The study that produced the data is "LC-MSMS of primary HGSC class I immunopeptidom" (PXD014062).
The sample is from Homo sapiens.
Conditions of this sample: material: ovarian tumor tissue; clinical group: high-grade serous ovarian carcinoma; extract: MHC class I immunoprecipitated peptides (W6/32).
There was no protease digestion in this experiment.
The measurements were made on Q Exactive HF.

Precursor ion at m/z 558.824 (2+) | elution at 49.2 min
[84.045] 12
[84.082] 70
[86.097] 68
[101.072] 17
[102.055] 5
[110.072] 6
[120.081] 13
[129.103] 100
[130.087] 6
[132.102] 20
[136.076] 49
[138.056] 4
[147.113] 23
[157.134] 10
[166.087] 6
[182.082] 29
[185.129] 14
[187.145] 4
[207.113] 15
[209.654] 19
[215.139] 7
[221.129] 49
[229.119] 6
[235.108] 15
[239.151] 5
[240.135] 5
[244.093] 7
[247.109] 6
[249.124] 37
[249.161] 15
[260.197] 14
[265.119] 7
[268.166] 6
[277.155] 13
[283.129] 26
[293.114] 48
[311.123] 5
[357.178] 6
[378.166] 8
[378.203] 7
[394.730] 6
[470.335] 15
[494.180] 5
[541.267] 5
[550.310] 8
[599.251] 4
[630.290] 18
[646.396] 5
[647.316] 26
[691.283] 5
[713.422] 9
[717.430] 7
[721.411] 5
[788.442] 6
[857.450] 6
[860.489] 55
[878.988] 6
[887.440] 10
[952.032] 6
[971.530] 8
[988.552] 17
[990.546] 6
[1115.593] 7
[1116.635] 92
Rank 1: KQFENPIIK
Est. probability: 99%
Modified residues: none
Elemental formula: C52H85N13O14
Calculated mass: 1115.6339 Da
Explained intensity: 45%
Protein's organism: Homo sapiens
Identified fragments:
y1	147.113
y2	260.197
y4	470.335
y6	713.422
y7	860.489
y8	988.552
b5	647.316
b7	857.450
y1-H2O	129.103
y1-NH3	130.087
y8-NH3	971.530
b2-H2O	239.151
b2-NH3	240.135
b5-NH3	630.290
prec-NH3++	550.310
imm E-H2O	84.045
imm K-NH3	84.082
imm L/I	86.097
imm Q	101.072
imm E	102.055
imm F	120.081